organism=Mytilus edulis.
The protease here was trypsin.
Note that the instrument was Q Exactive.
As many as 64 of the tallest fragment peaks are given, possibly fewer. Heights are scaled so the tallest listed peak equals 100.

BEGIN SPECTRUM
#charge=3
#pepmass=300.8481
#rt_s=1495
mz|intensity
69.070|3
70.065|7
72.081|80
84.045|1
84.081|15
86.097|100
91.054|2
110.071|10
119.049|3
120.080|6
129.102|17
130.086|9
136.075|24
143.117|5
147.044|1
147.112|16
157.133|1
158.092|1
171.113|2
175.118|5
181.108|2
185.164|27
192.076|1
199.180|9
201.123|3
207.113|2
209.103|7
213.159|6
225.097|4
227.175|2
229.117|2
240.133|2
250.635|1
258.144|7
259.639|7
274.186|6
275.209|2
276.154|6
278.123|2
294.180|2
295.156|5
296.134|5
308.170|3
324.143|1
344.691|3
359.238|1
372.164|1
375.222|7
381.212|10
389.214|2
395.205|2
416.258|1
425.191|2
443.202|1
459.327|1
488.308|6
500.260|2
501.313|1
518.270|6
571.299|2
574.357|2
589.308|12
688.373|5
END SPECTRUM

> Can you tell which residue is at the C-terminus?
Lysine, symbol K.

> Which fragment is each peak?
72.081  V immonium
84.081  K-NH3 immonium
86.097  L/I immonium
110.071  H immonium
120.080  F immonium
129.102  y(1)-H2O
130.086  y(1)-NH3
143.117  internal VA-CO
147.112  y(1)
171.113  internal VA
181.108  internal AH-CO
185.164  a(2)
209.103  internal AH
213.159  b(2)
225.097  internal HS
250.635  y(4)-H2O 2+
259.639  y(4) 2+
278.123  internal AHS-H2O
294.180  y(2)
295.156  y(5) 2+
296.134  internal AHS
308.170  internal VAH
344.691  y(6) 2+
372.164  internal HSF
381.212  y(3)
395.205  internal VAHS
443.202  internal AHSF
500.260  y(4)-H2O
518.270  y(4)
571.299  y(5)-H2O
589.308  y(5)
688.373  y(6)

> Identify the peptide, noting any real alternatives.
{"VIVAHSFK": "very high, 99%"}